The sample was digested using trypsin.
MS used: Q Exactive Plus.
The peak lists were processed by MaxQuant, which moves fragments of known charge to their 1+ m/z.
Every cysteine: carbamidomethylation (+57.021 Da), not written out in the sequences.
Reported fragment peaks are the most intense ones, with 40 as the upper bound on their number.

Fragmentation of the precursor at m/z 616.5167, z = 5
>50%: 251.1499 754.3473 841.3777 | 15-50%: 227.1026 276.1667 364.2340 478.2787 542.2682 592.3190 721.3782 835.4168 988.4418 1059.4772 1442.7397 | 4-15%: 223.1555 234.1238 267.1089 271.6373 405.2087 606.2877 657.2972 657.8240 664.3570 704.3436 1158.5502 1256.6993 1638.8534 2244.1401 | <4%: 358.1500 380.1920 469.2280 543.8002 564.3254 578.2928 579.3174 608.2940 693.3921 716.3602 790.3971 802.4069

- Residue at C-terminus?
  Arginine, symbol R.

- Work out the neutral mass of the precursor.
  In daltons, 3077.547, from (m/z − 1.00728) × 5.

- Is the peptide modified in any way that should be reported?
  No, none.

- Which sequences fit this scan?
  IHINWGNPEIEHPVKGVVAFSPDHETR
P(correct): 99%

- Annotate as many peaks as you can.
  276.17 -> y2, 405.21 -> y3, 542.27 -> y4, 271.64 -> y4++, 657.30 -> y5, 754.35 -> y6, 841.38 -> y7, 988.44 -> y8, 1059.48 -> y9, 1158.55 -> y10, 657.82 -> y12++, 1442.74 -> y13, 1638.85 -> y15, 716.36 -> y19+++, 2244.14 -> y20, 251.15 -> b2, 364.23 -> b3, 478.28 -> b4, 664.36 -> b5, 721.38 -> b6, 835.42 -> b7, 704.34 -> b6-NH3, 223.16 -> a2, 227.10 -> int(PE), 267.11 -> int(EH), 358.15 -> int(NWG), 380.19 -> int(IEH), 469.23 -> int(PEIE), 606.29 -> int(PEIEH)

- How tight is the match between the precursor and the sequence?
  0.0 ppm, based on a calculated m/z of 616.5167.

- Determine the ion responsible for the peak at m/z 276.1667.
  Peak at m/z 276.1667, assigned y2: the last 2 residues (TR), charge 1+.